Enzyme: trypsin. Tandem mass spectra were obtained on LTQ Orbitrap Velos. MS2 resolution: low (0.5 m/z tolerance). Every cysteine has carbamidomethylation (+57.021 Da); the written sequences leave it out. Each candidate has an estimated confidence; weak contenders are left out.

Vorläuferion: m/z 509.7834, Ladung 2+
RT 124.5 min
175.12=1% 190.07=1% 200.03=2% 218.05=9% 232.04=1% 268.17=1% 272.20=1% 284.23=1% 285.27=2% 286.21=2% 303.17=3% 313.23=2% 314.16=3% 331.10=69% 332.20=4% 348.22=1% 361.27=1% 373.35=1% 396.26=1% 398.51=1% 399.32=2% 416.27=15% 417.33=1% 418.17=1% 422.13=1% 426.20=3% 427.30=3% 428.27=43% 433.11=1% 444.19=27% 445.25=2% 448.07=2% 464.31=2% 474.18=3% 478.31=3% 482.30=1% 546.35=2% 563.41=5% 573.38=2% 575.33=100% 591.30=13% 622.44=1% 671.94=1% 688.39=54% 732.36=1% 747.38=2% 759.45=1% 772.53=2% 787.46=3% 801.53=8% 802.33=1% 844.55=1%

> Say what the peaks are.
[(218.05, "b2"), (303.17, "a3"), (331.10, "b3"), (416.27, "a4"), (426.20, "b4-H2O"), (428.27, "y4"), (444.19, "b4"), (445.25, "b4 isotope"), (563.41, "a5"), (575.33, "y5"), (591.30, "b5"), (688.39, "y6"), (787.46, "b7"), (801.53, "y7")]

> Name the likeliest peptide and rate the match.
CGLIFPVGR 99%

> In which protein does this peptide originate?
Histone H2A (CGC20_22350, Q4JHM8), residues 21 to 29 (shared; other genes: 3).